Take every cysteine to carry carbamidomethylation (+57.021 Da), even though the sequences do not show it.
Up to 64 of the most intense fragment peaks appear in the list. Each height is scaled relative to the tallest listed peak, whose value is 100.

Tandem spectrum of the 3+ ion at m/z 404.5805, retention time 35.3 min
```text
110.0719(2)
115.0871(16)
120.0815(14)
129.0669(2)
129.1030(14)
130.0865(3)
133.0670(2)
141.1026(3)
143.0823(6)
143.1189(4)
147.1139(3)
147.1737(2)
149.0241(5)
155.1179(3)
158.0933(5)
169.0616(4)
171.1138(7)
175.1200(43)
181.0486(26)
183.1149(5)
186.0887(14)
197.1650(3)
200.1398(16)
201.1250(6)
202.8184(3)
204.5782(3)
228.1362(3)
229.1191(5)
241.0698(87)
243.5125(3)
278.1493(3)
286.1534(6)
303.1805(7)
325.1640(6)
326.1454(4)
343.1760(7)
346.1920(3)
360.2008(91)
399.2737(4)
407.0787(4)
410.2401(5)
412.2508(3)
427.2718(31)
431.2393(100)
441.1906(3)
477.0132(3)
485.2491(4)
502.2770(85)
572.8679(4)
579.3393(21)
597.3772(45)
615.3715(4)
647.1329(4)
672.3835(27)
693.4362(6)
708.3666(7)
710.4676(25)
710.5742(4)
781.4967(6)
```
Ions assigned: 115.0871 int. AA-CO | 129.0669 int. AG | 143.0823 int. AA | 143.1189 int. LG-CO | 158.0933 y1-NH3 | 171.1138 int. LG | 175.1200 y1 | 183.1149 b2-NH3 | 186.0887 int. AN | 200.1398 b2 | 228.1362 int. NI | 286.1534 y2-NH3 | 303.1805 y2 | 343.1760 y3-NH3 | 360.2008 y3 | 399.2737 a4 | 410.2401 b4-NH3 | 427.2718 b4 | 431.2393 y4 | 485.2491 y5-NH3 | 502.2770 y5 | 597.3772 b6 | 615.3715 y6 | 672.3835 y7 | 693.4362 b7-NH3 | 710.4676 b7 | 781.4967 b8
ID: KANILGLAAGQR
Certainty: 99%
Mods: none
Calculated mass: 1210.7146 Da
Intensity explained: 69%
Bonds covered: 9 of 11
Protein: Kinesin-like protein KIF22 (KIF22, Q14807)
Taxon: Homo sapiens
Observed mass: 1210.720 Da

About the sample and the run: Taxonomy: Homo sapiens. The spectra were recorded with HCD fragmentation.